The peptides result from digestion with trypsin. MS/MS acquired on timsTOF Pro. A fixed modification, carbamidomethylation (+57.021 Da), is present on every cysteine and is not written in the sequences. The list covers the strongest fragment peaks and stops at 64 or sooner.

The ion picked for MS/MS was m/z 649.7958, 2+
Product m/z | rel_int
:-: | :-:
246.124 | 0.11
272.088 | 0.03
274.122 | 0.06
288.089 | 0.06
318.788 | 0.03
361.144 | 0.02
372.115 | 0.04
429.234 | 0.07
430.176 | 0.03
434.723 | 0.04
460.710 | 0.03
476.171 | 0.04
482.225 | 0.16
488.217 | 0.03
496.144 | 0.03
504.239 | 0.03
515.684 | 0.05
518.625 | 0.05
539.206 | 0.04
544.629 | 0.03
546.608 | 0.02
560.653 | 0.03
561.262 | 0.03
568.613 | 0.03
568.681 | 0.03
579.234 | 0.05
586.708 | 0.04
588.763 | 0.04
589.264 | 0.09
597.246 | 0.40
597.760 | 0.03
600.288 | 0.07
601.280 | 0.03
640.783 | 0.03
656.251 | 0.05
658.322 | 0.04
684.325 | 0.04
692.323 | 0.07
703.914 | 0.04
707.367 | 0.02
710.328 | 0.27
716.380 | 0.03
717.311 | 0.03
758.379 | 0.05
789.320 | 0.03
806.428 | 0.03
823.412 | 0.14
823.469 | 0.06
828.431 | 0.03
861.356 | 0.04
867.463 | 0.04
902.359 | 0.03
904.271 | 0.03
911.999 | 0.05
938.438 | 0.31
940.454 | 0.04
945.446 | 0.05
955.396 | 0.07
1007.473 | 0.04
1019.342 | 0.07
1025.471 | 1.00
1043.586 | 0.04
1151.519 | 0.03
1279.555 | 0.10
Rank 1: SWSDLLN[Deamidated]GDYK
Certainty: firm
Also possible: -
PTMs: deamidation on N7; Theoretical neutral mass: 1297.5826 Da; Share of listed intensity explained: 63%; Bonds covered: 6 of 10; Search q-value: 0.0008; Precursor neutral mass: 1297.577 Da
Peak annotations: y9 = 1025.471 | y5 = 597.246 | y8 = 938.438 | y6 = 710.328 | y4 = 482.225 | y7 = 823.412 | a2 = 246.124 | b5 = 589.264 | y6-H2O = 692.323 | internal SDLL = 429.234 | b2 = 274.122 | y5-H2O = 579.234 | y9-H2O = 1007.473 | b6-H2O = 684.325 | b4 = 476.171 | y8-H2O^2 = 460.710 | prec-H2O^2 = 640.783 | y9-H2O^2 = 504.239 | y10-NH3^2 = 597.760 | a5 = 561.262 | b3 = 361.144